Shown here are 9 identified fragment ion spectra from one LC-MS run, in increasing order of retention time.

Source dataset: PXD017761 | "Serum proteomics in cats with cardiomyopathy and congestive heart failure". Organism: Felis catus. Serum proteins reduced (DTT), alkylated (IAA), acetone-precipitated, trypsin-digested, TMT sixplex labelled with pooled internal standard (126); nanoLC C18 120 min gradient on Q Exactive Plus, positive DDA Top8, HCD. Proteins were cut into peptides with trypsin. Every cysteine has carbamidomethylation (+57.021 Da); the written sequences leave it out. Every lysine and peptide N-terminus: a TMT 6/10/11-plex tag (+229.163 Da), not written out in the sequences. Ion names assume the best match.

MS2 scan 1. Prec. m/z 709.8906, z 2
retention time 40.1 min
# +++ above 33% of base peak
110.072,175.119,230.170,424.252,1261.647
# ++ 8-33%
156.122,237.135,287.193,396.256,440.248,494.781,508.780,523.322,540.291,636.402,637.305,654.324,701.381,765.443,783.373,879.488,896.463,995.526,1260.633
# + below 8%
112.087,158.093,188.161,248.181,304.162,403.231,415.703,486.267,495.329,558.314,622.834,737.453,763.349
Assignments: {"175.119": "y1+ +R", "304.162": "y2+ +E", "403.231": "y3+ +V", "540.291": "y4+ +H", "654.324": "y5+ +N", "783.373": "y6+ +E", "896.463": "y7+ +L", "995.526": "y8+ +V", "287.193": "b1+ +G", "424.252": "b2+ +H", "523.322": "b3+ +V", "636.402": "b4+ +L", "765.443": "b5+ +E", "879.488": "b6+ +N", "440.248": "b6++", "508.780": "b7++ +H", "558.314": "b8++ +V", "622.834": "b9++ +E", "158.093": "y1-NH3+", "637.305": "y5-NH3+", "396.256": "a2+", "495.329": "a3+", "737.453": "a5+", "701.381": "parent-NH3++", "237.135": "int HV", "110.072": "imm. H", "112.087": "imm. R-NH3", "230.170": "intact tag"}
Interpretation: GHVLENHVER
Est. probability: 0.99
Modifications: only the fixed ones; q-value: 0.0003; Taxon: Felis catus

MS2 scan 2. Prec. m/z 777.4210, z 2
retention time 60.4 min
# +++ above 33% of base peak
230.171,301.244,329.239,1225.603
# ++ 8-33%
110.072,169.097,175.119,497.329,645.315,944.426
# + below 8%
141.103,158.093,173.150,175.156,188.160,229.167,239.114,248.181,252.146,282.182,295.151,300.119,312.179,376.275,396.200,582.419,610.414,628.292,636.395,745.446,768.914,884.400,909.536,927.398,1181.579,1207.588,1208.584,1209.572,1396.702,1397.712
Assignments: {"175.119": "y1+ +R", "312.179": "y2+ +H", "645.315": "y5+ +TMT", "944.426": "y8+ +PSD", "1225.603": "y11+ +PAI", "329.239": "b1+ +V", "497.329": "b3+ +PA", "610.414": "b4+ +I", "158.093": "y1-NH3+", "295.151": "y2-NH3+", "396.200": "y3-NH3+", "628.292": "y5-NH3+", "927.398": "y8-NH3+", "1207.588": "y11-H2O+", "1208.584": "y11-NH3+", "301.244": "a1+", "582.419": "a4+", "768.914": "parent-NH3++", "141.103": "int PA-CO", "169.097": "int PA", "239.114": "int TH", "282.182": "int PAI", "300.119": "int PSD", "110.072": "imm. H", "230.171": "intact tag"}
Interpretation: VPAIPSDTMTHR
Est. probability: 0.99
Modifications: only the fixed ones; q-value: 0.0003; Taxon: Felis catus

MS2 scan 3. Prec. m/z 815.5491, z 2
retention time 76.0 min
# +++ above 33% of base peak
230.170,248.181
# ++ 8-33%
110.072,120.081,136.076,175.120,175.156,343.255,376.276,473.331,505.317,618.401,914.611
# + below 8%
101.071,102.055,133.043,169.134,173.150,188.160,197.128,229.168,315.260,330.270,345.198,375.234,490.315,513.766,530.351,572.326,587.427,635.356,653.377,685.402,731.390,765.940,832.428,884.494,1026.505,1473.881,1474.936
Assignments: {"376.276": "y1+ +K", "490.315": "y2+ +N", "587.427": "b1+ +K", "914.611": "b4+ +VLD", "230.170": "intact tag"}
Interpretation: KVLDLINK
Est. probability: 0.90
Modifications: only the fixed ones; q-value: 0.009; Taxon: Felis catus

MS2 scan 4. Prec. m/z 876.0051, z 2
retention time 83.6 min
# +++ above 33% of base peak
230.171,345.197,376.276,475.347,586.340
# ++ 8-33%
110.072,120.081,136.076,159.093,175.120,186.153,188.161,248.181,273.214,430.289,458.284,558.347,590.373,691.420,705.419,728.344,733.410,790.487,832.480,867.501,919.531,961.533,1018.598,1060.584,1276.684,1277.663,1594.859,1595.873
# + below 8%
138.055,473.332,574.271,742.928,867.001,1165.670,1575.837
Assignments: {"376.276": "y1+ +K", "475.347": "y2+ +V", "590.373": "y3+ +D", "691.420": "y4+ +T", "790.487": "y5+ +V", "919.531": "y6+ +E", "1018.598": "y7+ +V", "1165.670": "y8+ +F", "345.197": "b1+ +D", "458.284": "b2+ +L", "586.340": "b3+ +Q", "733.410": "b4+ +F", "832.480": "b5+ +V", "961.533": "b6+ +E", "1060.584": "b7+ +V", "1276.684": "b9+ +TD", "430.289": "a2+", "558.347": "a3+", "705.419": "a4+", "867.001": "parent-H2O++", "867.501": "parent-NH3++", "120.081": "imm. F", "230.171": "intact tag"}
Interpretation: DLQFVEVTDVK
Est. probability: 0.99
Modifications: only the fixed ones; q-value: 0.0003; Taxon: Felis catus

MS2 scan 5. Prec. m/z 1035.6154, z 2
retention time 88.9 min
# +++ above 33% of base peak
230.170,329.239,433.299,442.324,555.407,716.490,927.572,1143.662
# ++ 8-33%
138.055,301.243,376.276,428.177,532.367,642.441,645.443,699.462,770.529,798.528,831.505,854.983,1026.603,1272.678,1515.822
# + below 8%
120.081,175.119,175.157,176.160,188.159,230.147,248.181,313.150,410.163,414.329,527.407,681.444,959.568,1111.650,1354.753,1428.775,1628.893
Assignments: {"376.276": "y1+ +K", "433.299": "y2+ +G", "532.367": "y3+ +V", "645.443": "y4+ +L", "716.490": "y5+ +A", "831.505": "y6+ +D", "959.568": "y8+ +GA", "1143.662": "y10+ +PS", "1428.775": "y13+ +GVE", "1515.822": "y14+ +S", "1628.893": "y15+ +L", "329.239": "b1+ +V", "442.324": "b2+ +L", "555.407": "b3+ +L", "642.441": "b4+ +S", "699.462": "b5+ +G", "798.528": "b6+ +V", "927.572": "b7+ +E", "1111.650": "b9+ +PS", "1354.753": "b12+ +GAD", "681.444": "b5-H2O+", "301.243": "a1+", "414.329": "a2+", "527.407": "a3+", "1026.603": "parent-H2O++", "313.150": "int PSGA", "428.177": "int PSGAD", "230.170": "intact tag"}
Interpretation: VLLSGVEPSGADALVGK
Est. probability: 0.99
Modifications: only the fixed ones; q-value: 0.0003; Taxon: Felis catus

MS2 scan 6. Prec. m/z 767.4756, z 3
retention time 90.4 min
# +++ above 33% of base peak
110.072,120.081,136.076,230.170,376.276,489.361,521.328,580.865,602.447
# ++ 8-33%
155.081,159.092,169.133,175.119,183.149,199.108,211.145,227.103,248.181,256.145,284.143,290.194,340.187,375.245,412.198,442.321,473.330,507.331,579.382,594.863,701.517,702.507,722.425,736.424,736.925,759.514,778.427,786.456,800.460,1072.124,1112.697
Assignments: {"376.276": "y1+ +K", "489.361": "y2+ +L", "602.447": "y3+ +L", "701.517": "y4+ +V", "1112.697": "y7+ +PWQ", "759.514": "b3+ +TAK", "521.328": "b6++ +PGQ", "594.863": "b7++ +F", "736.424": "b9++ +PW", "800.460": "b10++ +Q", "155.081": "int PG", "412.198": "int PWQ", "120.081": "imm. F", "159.092": "imm. W", "230.170": "intact tag", "736.925": "b9++ isotope"}
Interpretation: TAKPGQFPWQVLLK
Est. probability: 0.99
Modifications: only the fixed ones; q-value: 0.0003; Taxon: Felis catus

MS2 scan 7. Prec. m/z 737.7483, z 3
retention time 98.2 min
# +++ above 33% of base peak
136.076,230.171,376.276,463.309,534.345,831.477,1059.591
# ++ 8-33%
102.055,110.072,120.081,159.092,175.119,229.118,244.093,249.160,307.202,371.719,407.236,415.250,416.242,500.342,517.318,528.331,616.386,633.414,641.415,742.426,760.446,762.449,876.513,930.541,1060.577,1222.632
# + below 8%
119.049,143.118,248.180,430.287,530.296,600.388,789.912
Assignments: {"376.276": "y1+ +K", "463.309": "y2+ +S", "534.345": "y3+ +A", "633.414": "y4+ +V", "762.449": "y5+ +E", "430.287": "b2+ +SI", "517.318": "b3+ +S", "616.386": "b4+ +V", "760.446": "b6+ +GS", "831.477": "b7+ +A", "930.541": "b8+ +V", "1059.591": "b9+ +E", "789.912": "y13-NH3++", "742.426": "b6-H2O+", "229.118": "int VE", "244.093": "int NE", "102.055": "imm. E", "136.076": "imm. Y", "230.171": "intact tag"}
Interpretation: SISVGSAVEYLNEVASK
Est. probability: 0.99
Modifications: only the fixed ones; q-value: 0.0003; Taxon: Felis catus

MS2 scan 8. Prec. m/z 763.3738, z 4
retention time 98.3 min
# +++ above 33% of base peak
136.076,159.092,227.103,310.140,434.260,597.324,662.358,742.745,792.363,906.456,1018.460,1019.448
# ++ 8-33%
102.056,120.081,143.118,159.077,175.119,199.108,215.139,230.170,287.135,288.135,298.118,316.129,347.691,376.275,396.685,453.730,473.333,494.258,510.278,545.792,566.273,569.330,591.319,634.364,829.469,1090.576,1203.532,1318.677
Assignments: {"175.119": "y1+ +R", "566.273": "y4+ +NNY", "792.363": "y6+ +PE", "396.685": "y6++", "1018.460": "y8+ +PE", "1203.532": "y10+ +GQ", "434.260": "b2+ +GF", "597.324": "b3+ +Y", "906.456": "b6+ +PPD", "1090.576": "b8+ +IA", "1318.677": "b10+ +VE", "569.330": "a3+", "159.077": "int TG", "199.108": "int PE-CO", "215.139": "int IT", "227.103": "int PE", "287.135": "int TGQ", "288.135": "int EW-CO", "298.118": "int EW-H2O", "310.140": "int PPD", "316.129": "int EW", "494.258": "int PPDIA", "102.056": "imm. E", "120.081": "imm. F", "136.076": "imm. Y", "159.092": "imm. W", "230.170": "intact tag"}
Interpretation: GFYPPDIAVEWEITGQPEPENNYR
Est. probability: 0.90
Modifications: only the fixed ones; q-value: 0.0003; Taxon: Felis catus

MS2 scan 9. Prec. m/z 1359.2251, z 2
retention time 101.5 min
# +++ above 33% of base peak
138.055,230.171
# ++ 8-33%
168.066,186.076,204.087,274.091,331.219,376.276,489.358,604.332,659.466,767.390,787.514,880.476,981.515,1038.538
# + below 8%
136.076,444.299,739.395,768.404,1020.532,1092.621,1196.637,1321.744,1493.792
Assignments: {"376.276": "y1+ +K", "489.358": "y2+ +L", "659.466": "y4+ +GL", "787.514": "y6+ +GA", "1321.744": "y11+", "1493.792": "y13+ +GD", "331.219": "b1+ +T", "444.299": "b2+ +L", "604.332": "b3+ +C", "767.390": "b4+ +Y", "880.476": "b5+ +I", "981.515": "b6+ +T", "1038.538": "b7+ +G", "1020.532": "b7-H2O+", "739.395": "a4+", "136.076": "imm. Y", "230.171": "intact tag"}
Interpretation: TLCYITGWGDTQGTFGAGLLK
Est. probability: 0.99
Modifications: only the fixed ones; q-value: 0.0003; Taxon: Felis catus